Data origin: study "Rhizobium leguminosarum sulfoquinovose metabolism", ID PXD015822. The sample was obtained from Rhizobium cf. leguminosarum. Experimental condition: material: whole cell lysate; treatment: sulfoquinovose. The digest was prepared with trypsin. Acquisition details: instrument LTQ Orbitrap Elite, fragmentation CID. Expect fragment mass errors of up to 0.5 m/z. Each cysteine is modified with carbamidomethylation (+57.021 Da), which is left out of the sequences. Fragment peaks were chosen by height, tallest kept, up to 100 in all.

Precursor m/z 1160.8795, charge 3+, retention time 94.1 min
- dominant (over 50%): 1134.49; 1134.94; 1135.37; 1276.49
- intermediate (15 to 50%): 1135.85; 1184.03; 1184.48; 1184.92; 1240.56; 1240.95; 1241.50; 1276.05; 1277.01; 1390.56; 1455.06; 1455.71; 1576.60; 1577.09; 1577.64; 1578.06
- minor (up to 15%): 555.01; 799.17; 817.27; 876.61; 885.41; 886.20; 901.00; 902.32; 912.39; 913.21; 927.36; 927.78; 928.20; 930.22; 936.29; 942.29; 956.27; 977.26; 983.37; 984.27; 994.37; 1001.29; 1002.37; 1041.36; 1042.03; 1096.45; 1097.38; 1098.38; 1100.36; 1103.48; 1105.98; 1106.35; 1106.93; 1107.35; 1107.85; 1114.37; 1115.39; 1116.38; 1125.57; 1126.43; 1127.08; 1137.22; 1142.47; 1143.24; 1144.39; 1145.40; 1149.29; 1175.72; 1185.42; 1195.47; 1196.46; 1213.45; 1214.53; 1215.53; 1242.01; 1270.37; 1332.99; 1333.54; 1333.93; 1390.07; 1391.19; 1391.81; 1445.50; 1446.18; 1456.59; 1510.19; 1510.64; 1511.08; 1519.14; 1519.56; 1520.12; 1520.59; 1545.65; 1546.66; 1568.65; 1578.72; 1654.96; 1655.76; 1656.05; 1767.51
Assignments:
817.27: b8
912.39: b9-H2O
983.37: b10-H2O
984.27: b10-H2O+i
1041.36: y17^2
1105.98: y18^2
1134.94: y19^2
1184.48: y20^2
1213.45: b12
1214.53: b12+i
1240.95: y21^2
1276.49: y22^2
1332.99: y23^2
1390.56: y24^2
1455.06: y25^2
1519.56: y26^2
1577.09: y27^2
1654.96: y29^2
Possible sequences:
  ATGVDEEDIALVGEEVTEEGQLSDERYEELR | 0.99
Modified residues: none
Calculated monoisotopic mass: 3479.6064 Da
Mass error: +3.0 ppm
Backbone bonds with an ion: 12 of 30